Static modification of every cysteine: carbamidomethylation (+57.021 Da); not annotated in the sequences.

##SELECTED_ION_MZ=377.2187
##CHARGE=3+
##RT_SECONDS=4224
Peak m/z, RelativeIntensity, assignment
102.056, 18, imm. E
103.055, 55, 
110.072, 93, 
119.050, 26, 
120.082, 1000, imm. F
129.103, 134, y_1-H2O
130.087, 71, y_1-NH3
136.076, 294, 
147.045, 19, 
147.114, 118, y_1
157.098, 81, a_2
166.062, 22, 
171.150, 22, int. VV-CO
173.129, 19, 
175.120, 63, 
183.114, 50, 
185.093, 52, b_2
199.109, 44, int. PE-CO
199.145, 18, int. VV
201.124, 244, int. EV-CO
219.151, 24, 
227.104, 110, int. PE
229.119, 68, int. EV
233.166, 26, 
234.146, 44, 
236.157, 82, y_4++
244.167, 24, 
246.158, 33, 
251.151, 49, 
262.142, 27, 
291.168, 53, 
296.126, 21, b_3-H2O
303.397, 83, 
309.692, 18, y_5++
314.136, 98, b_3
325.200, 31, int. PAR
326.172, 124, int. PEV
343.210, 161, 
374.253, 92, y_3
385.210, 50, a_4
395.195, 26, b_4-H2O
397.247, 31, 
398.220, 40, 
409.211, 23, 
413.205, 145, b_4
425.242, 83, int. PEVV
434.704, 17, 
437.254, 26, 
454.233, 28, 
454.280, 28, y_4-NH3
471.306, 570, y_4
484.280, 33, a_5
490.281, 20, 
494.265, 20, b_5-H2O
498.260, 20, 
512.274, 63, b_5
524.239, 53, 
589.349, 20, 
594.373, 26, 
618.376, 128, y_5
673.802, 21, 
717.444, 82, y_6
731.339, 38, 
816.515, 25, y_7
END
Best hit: SPEVVFPARK
Certainty: almost certain, 99%
Theoretical neutral mass: 1128.6291 Da | Error: +4.5 ppm | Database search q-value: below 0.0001 | Source protein: Small ribosomal subunit protein uS9m (mRpS9, Q8SXF0) | Taxon: Drosophila melanogaster | Precursor neutral mass: 1128.634 Da | Residues the ladder does not order: S1-P2, A8-R9
Another precursor seems to contribute: FLHYNYGSK, charge 3, m/z 376.86; its peaks: y_2 234.15, y_3 291.17, b_3 398.22, y_4 454.23, y_6 731.34

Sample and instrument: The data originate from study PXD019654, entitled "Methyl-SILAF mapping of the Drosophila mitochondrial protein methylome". Sample origin: Drosophila melanogaster. The proteins underwent trypsin digestion. Spectra were acquired by HCD fragmentation.